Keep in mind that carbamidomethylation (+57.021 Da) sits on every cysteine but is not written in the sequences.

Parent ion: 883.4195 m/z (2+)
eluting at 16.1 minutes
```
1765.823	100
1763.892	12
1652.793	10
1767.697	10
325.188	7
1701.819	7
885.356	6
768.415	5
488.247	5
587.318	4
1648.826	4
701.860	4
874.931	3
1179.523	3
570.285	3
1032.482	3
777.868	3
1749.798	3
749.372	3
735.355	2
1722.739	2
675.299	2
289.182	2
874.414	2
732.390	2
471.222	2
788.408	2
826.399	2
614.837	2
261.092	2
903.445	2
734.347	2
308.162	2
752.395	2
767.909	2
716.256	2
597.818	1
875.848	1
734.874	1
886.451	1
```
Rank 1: NPIYVM[Oxidation]EDDLAAEAAK (prob. 99%)
Molecular formula: C76H120N18O28S; Monoisotopic mass: 1764.8240 Da; Share of listed intensity explained: 62%; Bond coverage: 9 of 15; Species: Akkermansia muciniphila; Order not fixed by the main ion series: D9-E13, A14-K16
Peak assignments:
* 289.182 = y3
* 308.162 = b3-NH3
* 325.188 = b3
* 471.222 = b4-NH3
* 488.247 = b4
* 570.285 = b5-NH3
* 587.318 = b5
* 734.347 = b6
* 777.868 = y14++
* 788.408 = y8
* 826.399 = y15++
* 874.414 = precursor-H2O++
* 903.445 = y9
* 1032.482 = y10
* 1179.523 = y11
* 1765.823 = precursor

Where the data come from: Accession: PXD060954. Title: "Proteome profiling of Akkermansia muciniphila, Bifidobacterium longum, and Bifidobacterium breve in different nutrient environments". Sample organism: Akkermansia muciniphila ATCC BAA-835. Experimental condition: strain: ATCC BAA-835; treatment: monoculture; medium: BHI base medium; material: cell pellet; time: 24 h. Proteolysis: trypsin. The data come from timsTOF Pro.